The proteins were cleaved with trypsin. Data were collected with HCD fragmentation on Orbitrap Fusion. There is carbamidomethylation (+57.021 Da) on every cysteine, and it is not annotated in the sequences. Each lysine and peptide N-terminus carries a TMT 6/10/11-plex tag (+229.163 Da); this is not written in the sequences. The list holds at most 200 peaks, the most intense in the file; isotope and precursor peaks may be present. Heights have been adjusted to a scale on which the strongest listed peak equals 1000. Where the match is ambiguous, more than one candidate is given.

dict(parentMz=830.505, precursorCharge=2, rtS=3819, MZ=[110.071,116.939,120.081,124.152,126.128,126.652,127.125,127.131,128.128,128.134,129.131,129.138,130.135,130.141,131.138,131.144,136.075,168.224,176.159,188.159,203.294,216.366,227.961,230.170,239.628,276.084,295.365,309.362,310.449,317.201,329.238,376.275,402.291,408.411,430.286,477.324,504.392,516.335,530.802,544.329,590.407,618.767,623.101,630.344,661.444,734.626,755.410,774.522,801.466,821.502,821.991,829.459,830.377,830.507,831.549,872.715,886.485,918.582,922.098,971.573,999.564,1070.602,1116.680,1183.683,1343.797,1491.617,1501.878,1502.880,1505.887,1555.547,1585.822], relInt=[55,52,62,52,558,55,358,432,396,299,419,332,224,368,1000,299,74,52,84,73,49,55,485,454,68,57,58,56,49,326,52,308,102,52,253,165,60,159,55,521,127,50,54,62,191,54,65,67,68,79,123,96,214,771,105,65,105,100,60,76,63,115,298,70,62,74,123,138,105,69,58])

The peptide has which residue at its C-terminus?
Lysine, K.

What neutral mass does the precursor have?
From (m/z − 1.00728) × 2 we get 1658.995 Da.

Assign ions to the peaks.
| m/z | ion |
|---|---|
| 376.275 | y1 |
| 477.324 | y2 |
| 590.407 | y3 |
| 661.444 | y4 |
| 774.522 | y5 |
| 918.582 | y7 |
| 1116.680 | y9 |
| 1343.797 | y11 |
| 317.201 | b1 |
| 430.286 | b2 |
| 544.329 | b3 |
| 886.485 | b7 |
| 999.564 | b8 |
| 1070.602 | b9 |
| 1183.683 | b10 |
| 402.291 | a2 |
| 516.335 | a3 |
| 971.573 | a8 |
| 821.502 | parent-18^2 |
| 821.991 | parent-17^2 |
| 830.507 | parent^2 |
| 230.170 | whole tag |
| 126.128 | tag reporter |
| 127.125 | tag reporter |
| 127.131 | tag reporter |
| 128.128 | tag reporter |
| 128.134 | tag reporter |
| 129.131 | tag reporter |
| 129.138 | tag reporter |
| 130.135 | tag reporter |
| 130.141 | tag reporter |
| 131.138 | tag reporter |
| 131.144 | tag reporter |

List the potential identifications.
1. SLNPTSGIALTK	99%

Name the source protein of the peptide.
CD109 antigen (Tep2, Q9NFV7), residues 724 to 735 (other genes whose proteins hold it: 1).